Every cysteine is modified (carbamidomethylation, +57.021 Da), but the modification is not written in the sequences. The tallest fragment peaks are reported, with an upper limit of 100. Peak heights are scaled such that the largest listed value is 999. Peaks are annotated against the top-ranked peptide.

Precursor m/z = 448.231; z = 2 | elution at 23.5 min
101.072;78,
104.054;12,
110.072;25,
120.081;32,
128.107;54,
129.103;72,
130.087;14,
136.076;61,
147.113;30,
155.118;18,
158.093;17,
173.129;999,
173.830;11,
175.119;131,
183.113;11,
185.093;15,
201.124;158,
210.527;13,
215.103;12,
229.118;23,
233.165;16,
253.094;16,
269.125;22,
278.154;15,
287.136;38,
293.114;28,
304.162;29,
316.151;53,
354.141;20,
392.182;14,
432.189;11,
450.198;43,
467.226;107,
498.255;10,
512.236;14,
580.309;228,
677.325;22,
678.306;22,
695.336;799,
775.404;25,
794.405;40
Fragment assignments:
* 175.119 = y1 +R
* 304.162 = y2 +E
* 467.226 = y3 +Y
* 580.309 = y4 +L
* 695.336 = y5 +D
* 794.405 = y6 +V
* 201.124 = b2 +TV
* 316.151 = b3 +D
* 158.093 = y1-17
* 287.136 = y2-17
* 450.198 = y3-17
* 677.325 = y5-18
* 678.306 = y5-17
* 183.113 = b2-18
* 173.129 = a2
* 215.103 = int VD
* 229.118 = int DL
* 293.114 = int YE
* 392.182 = int DLY
* 136.076 = imm. Y
Candidate sequences: {"TVDLYER": "99%"}
Monoisotopic mass: 894.4447 Da; Matched intensity: 84%

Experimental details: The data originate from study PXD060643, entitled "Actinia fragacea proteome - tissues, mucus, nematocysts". The sample originates from Actinia fragacea. Conditions of this sample: extract: SDT buffer protein extract, trypsin digest. The digest was prepared with trypsin. Fragmentation by HCD; spectra measured on Q Exactive HF.